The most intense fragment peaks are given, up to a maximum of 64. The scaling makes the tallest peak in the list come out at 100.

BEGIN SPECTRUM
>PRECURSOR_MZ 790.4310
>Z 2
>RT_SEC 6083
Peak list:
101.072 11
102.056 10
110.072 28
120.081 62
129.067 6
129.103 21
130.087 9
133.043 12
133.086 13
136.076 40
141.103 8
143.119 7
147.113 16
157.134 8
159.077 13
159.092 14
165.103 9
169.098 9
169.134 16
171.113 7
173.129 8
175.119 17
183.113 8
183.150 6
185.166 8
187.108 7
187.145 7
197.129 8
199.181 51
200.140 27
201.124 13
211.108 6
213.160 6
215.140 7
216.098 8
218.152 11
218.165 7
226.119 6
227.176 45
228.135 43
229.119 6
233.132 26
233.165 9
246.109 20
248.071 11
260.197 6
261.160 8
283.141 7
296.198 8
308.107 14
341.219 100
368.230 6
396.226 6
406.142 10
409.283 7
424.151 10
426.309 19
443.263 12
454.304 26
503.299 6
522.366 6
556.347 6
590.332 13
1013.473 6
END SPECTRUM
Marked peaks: 424.151: y4+, 1013.473: y8+, 227.176: b2+ +LL, 341.219: b3+ +N, 454.304: b4+ +L, 102.056: y1-H2O+, 159.077: y2-H2O+, 246.109: y3-H2O+, 406.142: y4-H2O+, 199.181: a2+, 426.309: a4+, 443.263: int(ISK(gg)), 503.299: int(K(gg)LF), 556.347: int(LISK(gg)), 590.332: int(SK(gg)LF), 120.081: imm. F, 133.043: imm. C(cam)
Peptide candidates:
1. LLNLISK(gg)LFC(cam)SGT, 90%
Mods: a diglycine remnant of ubiquitin on K7 and carbamidomethylation on C10
Calculated monoisotopic mass: 1578.8440 Da
Mass error: +2.2 ppm
Share of listed intensity explained: 44%
Protein match: Phorbol-12-myristate-13-acetate-induced protein 1 (PMAIP1, Q13794)
Protein's organism: Homo sapiens
Stretches of unproven order: S6-F9, C10-T13

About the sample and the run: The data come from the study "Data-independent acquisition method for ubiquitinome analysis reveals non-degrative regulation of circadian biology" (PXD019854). Organism(s): Homo sapiens. The sample: strain: U2OS; material: cells; treatment: MG132 (proteasome inhibitor); dose: 10 µM; time: 4 h; medium: DMEM with 10% fetal bovine serum; extract: diGly (K-ε-GG) antibody enrichment; fraction: pool P1. Digestion enzyme: trypsin. Acquired on Q Exactive with HCD.